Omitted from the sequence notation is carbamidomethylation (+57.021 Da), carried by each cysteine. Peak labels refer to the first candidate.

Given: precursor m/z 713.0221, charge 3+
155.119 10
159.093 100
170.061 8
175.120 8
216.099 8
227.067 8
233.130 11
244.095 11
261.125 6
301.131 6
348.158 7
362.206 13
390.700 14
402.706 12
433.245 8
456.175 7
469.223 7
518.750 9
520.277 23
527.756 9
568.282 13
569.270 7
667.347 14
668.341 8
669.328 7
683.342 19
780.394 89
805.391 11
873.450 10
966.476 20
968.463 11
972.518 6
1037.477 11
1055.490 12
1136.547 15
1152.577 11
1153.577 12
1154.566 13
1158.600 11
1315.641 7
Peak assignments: y3 at 362.206, y4 at 433.245, y5 at 520.277, y6 at 683.342, y7 at 780.394, y7(2+) at 390.700, y8 at 966.476, y10 at 1152.577, y11 at 1315.641, b2 at 244.095, b2-NH3 at 227.067, b4-NH3 at 456.175, b5-H2O at 568.282, b6-H2O at 667.347, b7-NH3 at 805.391, b7-H2O(2+) at 402.706, b8-NH3 at 968.463, b9-NH3 at 1055.490, b9-H2O(2+) at 527.756, b10-H2O at 1153.577, b10-NH3 at 1154.566, a2 at 216.099, int(PY-CO) at 233.130, int(PY) at 261.125, int(HY) at 301.131, int(PYS) at 348.158, imm. W at 159.093
Likeliest peptide: QDQTLVHYSVWPYSASQK
Confidence in the match: 99%
Alternatives: -
Chemical formula: C97H141N25O30
Bonds covered: 9 of 17
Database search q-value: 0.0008
Cleavage: one end was not made by the enzyme

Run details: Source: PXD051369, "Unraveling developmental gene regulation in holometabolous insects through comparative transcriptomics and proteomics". Organism(s): Bombyx mori. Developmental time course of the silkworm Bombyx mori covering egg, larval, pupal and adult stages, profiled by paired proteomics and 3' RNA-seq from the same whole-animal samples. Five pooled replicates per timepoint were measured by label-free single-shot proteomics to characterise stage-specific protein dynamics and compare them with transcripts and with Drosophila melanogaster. Recorded for this sample: material: whole animal; time: egg, freshly laid (white); stage: egg. Peptides were generated by digestion with trypsin. Measured on Orbitrap Exploris 480 (HCD).